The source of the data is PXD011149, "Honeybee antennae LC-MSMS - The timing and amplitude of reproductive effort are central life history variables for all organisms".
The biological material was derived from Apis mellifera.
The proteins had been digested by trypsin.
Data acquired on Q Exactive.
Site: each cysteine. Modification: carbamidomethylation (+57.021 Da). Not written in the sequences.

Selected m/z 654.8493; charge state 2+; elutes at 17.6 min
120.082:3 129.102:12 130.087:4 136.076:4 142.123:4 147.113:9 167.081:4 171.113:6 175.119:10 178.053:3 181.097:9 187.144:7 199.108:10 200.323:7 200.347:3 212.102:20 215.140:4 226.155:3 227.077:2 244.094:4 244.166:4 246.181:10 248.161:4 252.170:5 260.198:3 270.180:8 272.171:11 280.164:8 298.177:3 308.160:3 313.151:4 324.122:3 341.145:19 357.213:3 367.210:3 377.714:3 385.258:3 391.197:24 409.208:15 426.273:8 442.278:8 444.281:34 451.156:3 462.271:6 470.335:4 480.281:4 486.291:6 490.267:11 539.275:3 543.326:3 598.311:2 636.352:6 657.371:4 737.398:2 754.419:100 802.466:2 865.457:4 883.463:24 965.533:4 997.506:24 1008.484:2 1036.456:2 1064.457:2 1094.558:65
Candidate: ITPNEPNTGPLR - 0.99
Modified residues: none; Formula: C56H93N17O19; Precursor mass error: +0.5 ppm; Matched intensity: 59%; Bond coverage: 10 of 11; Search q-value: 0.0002; Residues the ladder does not order: P10-L11
Identified fragments:
mz,ion
175.119,y1
385.258,y3
442.278,y4
543.326,y5
657.371,y6
754.419,y7
377.714,y7²⁺
883.463,y8
997.506,y9
1094.558,y10
598.311,y11²⁺
215.140,b2
737.398,y7-NH3
865.457,y8-H2O
539.275,y10-NH3²⁺
409.208,b4-NH3
187.144,a2
171.113,int TP-CO
181.097,int TP-H2O
199.108,int TP
212.102,int PN
244.094,int NE
313.151,int TPN
341.145,int PNE